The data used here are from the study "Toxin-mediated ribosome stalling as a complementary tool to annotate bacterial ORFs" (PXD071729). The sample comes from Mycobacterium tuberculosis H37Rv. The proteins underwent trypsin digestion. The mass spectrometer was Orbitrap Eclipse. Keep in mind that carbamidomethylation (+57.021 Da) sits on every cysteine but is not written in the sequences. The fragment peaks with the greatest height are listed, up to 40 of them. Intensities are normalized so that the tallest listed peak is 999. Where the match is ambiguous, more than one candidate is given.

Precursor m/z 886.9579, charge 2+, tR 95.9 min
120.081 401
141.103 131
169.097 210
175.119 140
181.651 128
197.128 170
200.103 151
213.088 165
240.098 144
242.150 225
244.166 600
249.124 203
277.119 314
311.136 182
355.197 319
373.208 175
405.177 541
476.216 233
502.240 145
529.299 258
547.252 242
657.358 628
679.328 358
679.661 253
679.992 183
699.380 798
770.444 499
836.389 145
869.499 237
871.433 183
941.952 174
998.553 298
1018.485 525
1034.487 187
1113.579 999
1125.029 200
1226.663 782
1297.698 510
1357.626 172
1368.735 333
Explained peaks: 120.081 is F immonium; 200.103 is int. QA; 244.166 is y2; 249.124 is a2; 277.119 is b2; 355.197 is y3-H2O; 373.208 is y3; 405.177 is b3; 476.216 is b4; 529.299 is y5; 547.252 is b5; 657.358 is y7; 770.444 is y8; 998.553 is y10; 1113.579 is y11; 1226.663 is y12; 1297.698 is y13; 1368.735 is y14
Ranked matches: {"FEQAAIDEVLGAGVEPK": 0.99}
Modified residues: none; Calculated monoisotopic mass: 1771.8992 Da; Error: +1.1 ppm; Explained intensity: 60%; Backbone bonds with an ion: 11 of 16; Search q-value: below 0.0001; Protein's organism: Mycobacterium tuberculosis; Precursor neutral mass: 1771.901 Da; Order not shown by the fragments: F1-E2, E8-V9, G11-A12, G13-V14, P16-K17
Probable second peptide in the scan: AAVPAPDPGPDAGAIWHYGDPLGEQR (3+, m/z 886.43): 175.119 is y1; 242.150 is b3; 699.380 is y6; 871.433 is y8; 1034.487 is y9; 1357.626 is y11